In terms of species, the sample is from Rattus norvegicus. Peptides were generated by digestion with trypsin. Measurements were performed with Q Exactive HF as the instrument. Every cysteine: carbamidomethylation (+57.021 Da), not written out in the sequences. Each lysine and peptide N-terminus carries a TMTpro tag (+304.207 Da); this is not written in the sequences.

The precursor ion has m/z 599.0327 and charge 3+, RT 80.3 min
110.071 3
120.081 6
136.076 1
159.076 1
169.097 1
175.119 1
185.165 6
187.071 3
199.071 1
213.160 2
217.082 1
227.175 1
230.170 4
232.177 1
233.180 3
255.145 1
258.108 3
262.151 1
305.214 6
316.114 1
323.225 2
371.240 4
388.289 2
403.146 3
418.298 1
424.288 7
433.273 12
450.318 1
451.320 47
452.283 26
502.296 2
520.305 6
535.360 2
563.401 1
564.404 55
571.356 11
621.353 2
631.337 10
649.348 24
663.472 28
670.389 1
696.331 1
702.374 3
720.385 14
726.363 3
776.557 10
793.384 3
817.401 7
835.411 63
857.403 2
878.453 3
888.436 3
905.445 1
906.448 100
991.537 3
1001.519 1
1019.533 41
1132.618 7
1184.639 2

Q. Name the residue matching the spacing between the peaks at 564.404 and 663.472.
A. The residue matching the gap of 99.068 is valine (V), residue mass 99.068.

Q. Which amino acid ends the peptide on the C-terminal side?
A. Lysine, symbol K.

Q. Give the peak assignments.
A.
159.076: internal-AD-CO
185.165: internal-LV-CO
187.071: internal-AD
199.071: internal-SE-H2O
213.160: internal-LV
217.082: internal-SE
227.175: internal-LL
258.108: internal-ADA
305.214: tag ion
316.114: internal-EAD
403.146: internal-SEAD
433.273: b1
451.320: y1
502.296: b2-H2O
520.305: b2
564.404: y2
621.353: a3
631.337: b3-H2O
649.348: b3
663.472: y3
702.374: b4-H2O
720.385: b4
776.557: y4
817.401: b5-H2O
835.411: b5
878.453: a6
888.436: b6-H2O
906.448: b6
991.537: a7
1001.519: b7-H2O
1019.533: b7
1132.618: b8

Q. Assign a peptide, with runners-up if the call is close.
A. QSEADALLVLK (confidence 99%)

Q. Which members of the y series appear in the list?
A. y1, y2, y3 and y4.

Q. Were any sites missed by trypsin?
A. None present.